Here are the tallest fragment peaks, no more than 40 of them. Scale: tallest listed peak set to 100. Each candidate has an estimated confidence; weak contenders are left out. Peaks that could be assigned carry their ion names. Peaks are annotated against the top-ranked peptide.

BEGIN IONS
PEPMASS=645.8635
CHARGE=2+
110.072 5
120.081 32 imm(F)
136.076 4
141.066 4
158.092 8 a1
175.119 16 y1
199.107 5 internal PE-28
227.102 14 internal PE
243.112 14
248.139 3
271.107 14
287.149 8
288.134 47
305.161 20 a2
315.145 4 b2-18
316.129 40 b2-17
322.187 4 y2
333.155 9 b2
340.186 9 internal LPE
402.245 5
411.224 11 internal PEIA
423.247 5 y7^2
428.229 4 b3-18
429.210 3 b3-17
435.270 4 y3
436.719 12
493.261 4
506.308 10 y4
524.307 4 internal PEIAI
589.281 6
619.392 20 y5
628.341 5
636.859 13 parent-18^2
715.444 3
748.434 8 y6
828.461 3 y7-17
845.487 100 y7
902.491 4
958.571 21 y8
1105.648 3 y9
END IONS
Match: [+57.0215]-QFLPEIAIFR
Est. probability: 45%
Observed mass: 1289.712 Da

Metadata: The study covers Aedes aegypti and Dengue virus. DENV2 virions grown in C6/36 cells, sucrose-gradient purified, incubated 1 h at 30 °C with or without salivary gland extract, re-purified, heat inactivated, precipitated, trypsin digested; LC-MS/MS on Orbitrap; Mascot/Scaffold search. The sample was digested using trypsin.